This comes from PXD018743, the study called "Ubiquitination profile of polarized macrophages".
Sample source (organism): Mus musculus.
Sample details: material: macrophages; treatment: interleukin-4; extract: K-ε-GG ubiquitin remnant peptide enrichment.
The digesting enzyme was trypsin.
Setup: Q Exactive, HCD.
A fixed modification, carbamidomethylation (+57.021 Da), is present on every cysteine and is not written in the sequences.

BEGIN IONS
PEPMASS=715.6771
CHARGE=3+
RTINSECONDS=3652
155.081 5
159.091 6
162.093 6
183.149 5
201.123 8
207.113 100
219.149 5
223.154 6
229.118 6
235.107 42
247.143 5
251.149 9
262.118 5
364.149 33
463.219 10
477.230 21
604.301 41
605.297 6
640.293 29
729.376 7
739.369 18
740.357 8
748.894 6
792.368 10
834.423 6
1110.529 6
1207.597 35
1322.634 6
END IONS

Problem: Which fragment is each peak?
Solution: y5 (477.230); y6 (640.293); y7 (739.369); y9 (1110.529); y10 (1207.597); y10++ (604.301); y11 (1322.634); y13++ (792.368); b2 (235.107); b3 (364.149); b4 (463.219); a2 (207.113); EV-CO internal (201.123); VF-CO internal (219.149); EV internal (229.118); VF internal (247.143); FN internal (262.118)

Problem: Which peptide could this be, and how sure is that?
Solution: SFEVVFNDPEK[+114.0429]VYGSGEK (high, 99%)

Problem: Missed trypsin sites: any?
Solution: No missed cleavages.

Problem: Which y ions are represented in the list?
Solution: y5, y6, y7, y9, y10, y11 and y13.